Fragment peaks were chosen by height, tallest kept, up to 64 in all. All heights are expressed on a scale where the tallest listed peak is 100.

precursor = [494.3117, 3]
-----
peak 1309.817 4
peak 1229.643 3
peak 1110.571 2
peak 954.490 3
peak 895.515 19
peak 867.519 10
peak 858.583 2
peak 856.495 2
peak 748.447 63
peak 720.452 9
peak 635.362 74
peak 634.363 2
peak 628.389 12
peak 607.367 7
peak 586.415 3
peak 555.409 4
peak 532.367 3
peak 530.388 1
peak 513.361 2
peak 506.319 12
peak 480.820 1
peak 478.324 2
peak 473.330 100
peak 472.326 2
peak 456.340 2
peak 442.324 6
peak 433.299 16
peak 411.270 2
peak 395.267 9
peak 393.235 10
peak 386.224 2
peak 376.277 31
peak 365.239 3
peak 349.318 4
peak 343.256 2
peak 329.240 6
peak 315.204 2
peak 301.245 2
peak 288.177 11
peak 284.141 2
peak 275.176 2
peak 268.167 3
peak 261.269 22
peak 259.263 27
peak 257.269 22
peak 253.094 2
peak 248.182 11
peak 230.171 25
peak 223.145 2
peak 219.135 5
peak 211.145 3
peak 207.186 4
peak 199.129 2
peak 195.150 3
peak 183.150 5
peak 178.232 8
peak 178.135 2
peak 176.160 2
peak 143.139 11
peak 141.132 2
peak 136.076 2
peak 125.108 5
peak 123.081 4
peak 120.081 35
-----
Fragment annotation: 376.277 -> y1 +K[+229.1629]; 473.330 -> y2 +P; 586.415 -> y3 +L; 393.235 -> b1 +[+229.1629]-Y; 506.319 -> b2 +L; 635.362 -> b3 +E; 748.447 -> b4 +L; 895.515 -> b5 +F; 365.239 -> a1; 478.324 -> a2; 607.367 -> a3; 720.452 -> a4; 867.519 -> a5; 183.150 -> LP-CO internal; 211.145 -> LP internal; 120.081 -> immonium F; 136.076 -> immonium Y; 230.171 -> tag ion
Likeliest peptide: [+229.1629]-YLELFLPK[+229.1629] 0.99
Mods: a TMT 6/10/11-plex tag on the N-terminus and a TMT 6/10/11-plex tag on K8
Theoretical neutral mass: 1479.9107 Da
Matched intensity: 62%
Cleavages seen: 7 of 7
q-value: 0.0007
Protein match: Glutathione/L-cysteine transport system ATP-binding/permease protein CydC (cydC, P94366)
Taxon: Bacillus subtilis
Order not shown by the fragments: none

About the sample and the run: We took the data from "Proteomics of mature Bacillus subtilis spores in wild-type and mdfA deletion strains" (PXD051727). Species of origin: Bacillus subtilis PY79. Conditions of this sample: strain: PY79; material: mature spores; extract: high pH reversed-phase peptide fraction; fraction: 7. The proteins had been digested by trypsin. Which instrument? Orbitrap Fusion.